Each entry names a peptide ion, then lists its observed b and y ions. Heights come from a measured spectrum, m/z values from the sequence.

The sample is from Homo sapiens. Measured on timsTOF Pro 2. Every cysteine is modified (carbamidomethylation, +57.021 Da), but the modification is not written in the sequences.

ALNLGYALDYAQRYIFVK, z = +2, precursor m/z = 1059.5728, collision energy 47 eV
BEGIN PEAKS
412.255 -- 1.000 b4
816.461 -- 0.742 b8
632.340 -- 0.591 b6
299.171 -- 0.570 b3
825.498 -- 0.484 y6
1187.657 -- 0.387 y9
931.488 -- 0.376 b9
1486.805 -- 0.237 y12
1024.594 -- 0.118 y8
1302.684 -- 0.118 y10
END PEAKS

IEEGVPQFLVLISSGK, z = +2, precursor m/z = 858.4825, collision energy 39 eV
BEGIN PEAKS
528.266 -- 1.000 b5
1188.699 -- 0.769 y11
372.177 -- 0.538 b3
378.198 -- 0.531 y4
291.166 -- 0.503 y3
703.435 -- 0.503 y7
963.587 -- 0.456 y9
243.134 -- 0.442 b2
604.366 -- 0.442 y6
429.198 -- 0.422 b4
491.282 -- 0.367 y5
1091.646 -- 0.367 y10
753.378 -- 0.354 b7
1287.767 -- 0.354 y12
1338.767 -- 0.259 b12
816.519 -- 0.150 y8
900.446 -- 0.075 b8
1013.530 -- 0.068 b9
END PEAKS

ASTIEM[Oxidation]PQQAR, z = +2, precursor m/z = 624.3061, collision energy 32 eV
BEGIN PEAKS
599.326 -- 1.000 y5
746.361 -- 0.577 y6
875.404 -- 0.552 y7
649.286 -- 0.515 b6
502.273 -- 0.472 y4
374.215 -- 0.466 y3
746.339 -- 0.466 b7
988.488 -- 0.374 y8
502.251 -- 0.362 b5
1089.536 -- 0.362 y9
874.398 -- 0.301 b8
END PEAKS

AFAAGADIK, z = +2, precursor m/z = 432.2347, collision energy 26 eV
BEGIN PEAKS
645.357 -- 1.000 y7
503.282 -- 0.384 y5
574.320 -- 0.250 y6
792.425 -- 0.225 y8
290.150 -- 0.095 b3
260.197 -- 0.085 y2
END PEAKS

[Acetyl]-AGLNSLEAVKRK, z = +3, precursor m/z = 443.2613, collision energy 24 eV
BEGIN PEAKS
730.457 -- 1.000 y6
607.864 -- 0.853 y11(2+)
601.414 -- 0.801 y5
522.812 -- 0.669 y9(2+)
465.790 -- 0.640 y8(2+)
422.274 -- 0.507 y7(2+)
1044.616 -- 0.471 y9
579.354 -- 0.368 y10(2+)
843.541 -- 0.368 y7
530.377 -- 0.353 y4
930.573 -- 0.338 y8
431.309 -- 0.272 y3
485.235 -- 0.257 b5
303.214 -- 0.162 y2
END PEAKS